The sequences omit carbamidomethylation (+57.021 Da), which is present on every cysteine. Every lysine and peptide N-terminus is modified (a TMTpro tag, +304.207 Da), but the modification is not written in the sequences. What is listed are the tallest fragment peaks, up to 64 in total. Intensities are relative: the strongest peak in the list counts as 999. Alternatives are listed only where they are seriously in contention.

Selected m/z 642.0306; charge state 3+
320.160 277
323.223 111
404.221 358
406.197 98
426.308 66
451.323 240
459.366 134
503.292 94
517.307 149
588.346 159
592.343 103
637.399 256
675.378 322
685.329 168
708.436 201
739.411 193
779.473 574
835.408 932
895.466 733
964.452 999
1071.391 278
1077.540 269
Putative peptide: GCYPLHLAAWK, probability 99%
Monoisotopic mass: 1923.0686 Da
Precursor mass error: +0.7 ppm
Intensity explained: 32%
Cleavages seen: 6 of 10
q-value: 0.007
Organism: Homo sapiens
Neutral mass: 1923.070 Da
Stretches of unproven order: G1-Y3, P4-L5, H6-L7
Matched peaks:
320.160 277 none
323.223 111 none
404.221 358 none
406.197 98 none
426.308 66 none
451.323 240 y1
459.366 134 none
503.292 94 none
517.307 149 none
588.346 159 none
592.343 103 none
637.399 256 y2
675.378 322 none
685.329 168 b3
708.436 201 y3
739.411 193 none
779.473 574 y4
835.408 932 none
895.466 733 b5
964.452 999 none
1071.391 278 none
1077.540 269 none

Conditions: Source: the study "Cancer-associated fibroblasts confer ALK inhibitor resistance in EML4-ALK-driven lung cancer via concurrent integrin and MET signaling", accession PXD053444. Source organism: Homo sapiens. The study asks how cancer-associated fibroblasts make EML4-ALK-driven non-small cell lung cancer cells resistant to ALK kinase inhibitors. Cell-type-specific labelling with amino acid precursors (CTAP) was combined with TMTpro 16-plex expression proteomics to compare cancer cells in monoculture and in coculture with fibroblasts, treated with vehicle (DMSO) or an ALK inhibitor, with 4 replicates each. All runs here are high-pH fractions of one multiplexed pool. Recorded for this sample: run type: fraction series; extract: whole proteome (no phospho-enrichment); tmt channels: vehicle (DMSO) or ALK inhibitor (AL1), monoculture or coculture with fibroblasts, 4 replicates each; fraction: 03. The proteins had been digested by trypsin. The experiment used Q Exactive as its mass spectrometer.